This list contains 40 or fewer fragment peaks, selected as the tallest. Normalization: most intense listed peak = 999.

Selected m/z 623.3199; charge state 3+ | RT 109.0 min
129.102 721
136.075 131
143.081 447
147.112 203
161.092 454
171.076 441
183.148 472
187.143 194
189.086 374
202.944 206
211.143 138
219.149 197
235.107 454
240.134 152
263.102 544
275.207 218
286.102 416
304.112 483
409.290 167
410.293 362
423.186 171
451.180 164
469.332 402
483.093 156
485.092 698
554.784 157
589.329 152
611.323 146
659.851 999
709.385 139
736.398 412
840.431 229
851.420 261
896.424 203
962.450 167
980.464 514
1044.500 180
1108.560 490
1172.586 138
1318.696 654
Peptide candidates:
1. STDFVPIKEDFGQEKK [0.99]
Elemental formula: C84H130N20O28 | Calculated monoisotopic mass: 1866.9363 Da | Error: +0.8 ppm | Backbone bonds with an ion: 12 of 15 | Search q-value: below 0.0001 | Residues whose order the peaks leave open: S1-T2, G12-E14
Assigned peaks: 129.102 -> y1-H2O, 147.112 -> y1, 161.092 -> a2, 171.076 -> b2-H2O, 183.148 -> int(PI-CO), 189.086 -> b2, 211.143 -> int(PI), 235.107 -> int(DF-CO), 263.102 -> int(DF), 275.207 -> y2, 286.102 -> b3-H2O, 304.112 -> b3, 423.186 -> a4, 451.180 -> b4, 554.784 -> y9++, 589.329 -> y5, 611.323 -> y10++, 659.851 -> y11++, 709.385 -> y12++, 736.398 -> y6, 840.431 -> y14++, 851.420 -> y7, 962.450 -> y8-H2O, 980.464 -> y8, 1108.560 -> y9, 1318.696 -> y11

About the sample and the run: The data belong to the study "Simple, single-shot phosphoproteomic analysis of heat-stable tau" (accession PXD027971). The study covers Macaca mulatta and Rattus norvegicus. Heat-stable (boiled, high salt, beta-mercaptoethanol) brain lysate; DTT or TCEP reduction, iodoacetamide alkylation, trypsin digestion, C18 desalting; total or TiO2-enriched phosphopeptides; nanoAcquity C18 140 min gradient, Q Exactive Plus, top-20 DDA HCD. Conditions of this sample: material: dorsolateral prefrontal cortex; time: 28.6 years of age; age group: aged; extract: heat-stable fraction, total lysate (unenriched). The sample was digested using trypsin.